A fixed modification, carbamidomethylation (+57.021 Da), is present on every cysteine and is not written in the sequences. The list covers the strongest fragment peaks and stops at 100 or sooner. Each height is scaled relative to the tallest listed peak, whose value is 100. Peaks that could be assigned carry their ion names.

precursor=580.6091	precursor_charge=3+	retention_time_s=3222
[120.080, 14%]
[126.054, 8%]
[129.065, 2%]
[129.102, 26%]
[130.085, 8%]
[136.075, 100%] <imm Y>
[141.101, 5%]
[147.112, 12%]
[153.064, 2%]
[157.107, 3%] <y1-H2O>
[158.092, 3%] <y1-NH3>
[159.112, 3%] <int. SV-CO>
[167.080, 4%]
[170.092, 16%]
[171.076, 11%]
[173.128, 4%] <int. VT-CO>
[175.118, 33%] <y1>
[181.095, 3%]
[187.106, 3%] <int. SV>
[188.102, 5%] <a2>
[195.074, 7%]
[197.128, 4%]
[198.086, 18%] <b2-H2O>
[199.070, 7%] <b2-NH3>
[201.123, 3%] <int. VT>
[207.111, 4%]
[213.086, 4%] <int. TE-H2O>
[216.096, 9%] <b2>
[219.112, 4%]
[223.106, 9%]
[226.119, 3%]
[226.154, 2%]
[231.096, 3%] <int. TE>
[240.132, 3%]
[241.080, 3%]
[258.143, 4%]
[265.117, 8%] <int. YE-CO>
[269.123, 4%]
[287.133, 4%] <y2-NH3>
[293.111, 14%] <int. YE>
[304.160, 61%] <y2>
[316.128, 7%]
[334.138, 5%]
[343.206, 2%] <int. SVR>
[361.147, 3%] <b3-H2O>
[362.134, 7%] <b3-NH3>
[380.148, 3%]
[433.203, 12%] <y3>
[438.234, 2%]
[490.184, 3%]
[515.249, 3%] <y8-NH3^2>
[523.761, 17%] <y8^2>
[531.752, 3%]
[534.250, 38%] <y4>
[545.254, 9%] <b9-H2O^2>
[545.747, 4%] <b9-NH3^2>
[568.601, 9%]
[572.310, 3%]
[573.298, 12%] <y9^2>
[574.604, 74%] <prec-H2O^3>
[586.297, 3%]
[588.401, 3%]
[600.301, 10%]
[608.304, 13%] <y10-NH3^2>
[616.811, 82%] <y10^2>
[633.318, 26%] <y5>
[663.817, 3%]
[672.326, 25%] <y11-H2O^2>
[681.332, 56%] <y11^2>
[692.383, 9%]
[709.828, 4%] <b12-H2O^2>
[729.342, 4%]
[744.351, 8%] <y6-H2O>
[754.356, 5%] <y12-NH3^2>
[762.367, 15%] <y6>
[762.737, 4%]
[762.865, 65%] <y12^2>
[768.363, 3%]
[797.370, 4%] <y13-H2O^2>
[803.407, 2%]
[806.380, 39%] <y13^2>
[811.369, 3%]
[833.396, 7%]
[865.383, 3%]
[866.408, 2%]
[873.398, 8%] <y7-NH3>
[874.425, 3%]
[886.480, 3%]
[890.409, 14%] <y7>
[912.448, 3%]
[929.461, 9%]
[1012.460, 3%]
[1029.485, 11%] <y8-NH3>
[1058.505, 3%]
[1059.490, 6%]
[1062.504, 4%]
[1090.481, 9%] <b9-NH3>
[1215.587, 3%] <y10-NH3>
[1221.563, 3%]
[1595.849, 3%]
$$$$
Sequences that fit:
1. QSYESVRQEVTEER: 99%
Mass error: -3.9 ppm
Explained intensity: 75%
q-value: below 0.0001
Organism: Mytilus edulis
Order not fixed by the main ion series: none

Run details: The sample under study is from Mytilus edulis. Sample details: material: digestive gland mitochondria; extract: phosphoprotein enrichment; treatment: normoxic control. Peptides were generated by digestion with trypsin. Data acquired on Q Exactive.